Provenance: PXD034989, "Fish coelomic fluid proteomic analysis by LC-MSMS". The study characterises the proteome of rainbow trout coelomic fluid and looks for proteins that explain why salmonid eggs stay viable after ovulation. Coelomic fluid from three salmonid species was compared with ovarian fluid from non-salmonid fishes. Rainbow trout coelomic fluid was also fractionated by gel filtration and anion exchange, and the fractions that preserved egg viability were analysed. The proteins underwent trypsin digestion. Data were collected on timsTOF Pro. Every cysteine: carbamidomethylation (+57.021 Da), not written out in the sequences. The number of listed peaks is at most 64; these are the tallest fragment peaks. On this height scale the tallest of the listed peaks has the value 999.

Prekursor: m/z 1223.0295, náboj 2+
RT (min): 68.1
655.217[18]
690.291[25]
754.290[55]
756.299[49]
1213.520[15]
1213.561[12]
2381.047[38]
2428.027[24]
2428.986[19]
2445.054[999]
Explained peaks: 655.217 b6, 754.290 b7 +V, 690.291 b7-CH4SO, 2445.054 prec
Putative peptide: M(+15.99)GTAMM(+15.99)VPTEDGDLDLTCTNLK
Assignment confidence: speculative, 25%
Could also be: M(+15.99)GTAM(+15.99)MVPTEDGDLDLTCTNLK, speculative, 15%; MGTAM(+15.99)M(+15.99)VPTEDGDLDLTCTNLK, speculative, 15%; something unlisted, tentative, 45%
The peaks do not settle the modification site.
Neutral mass: 2444.044 Da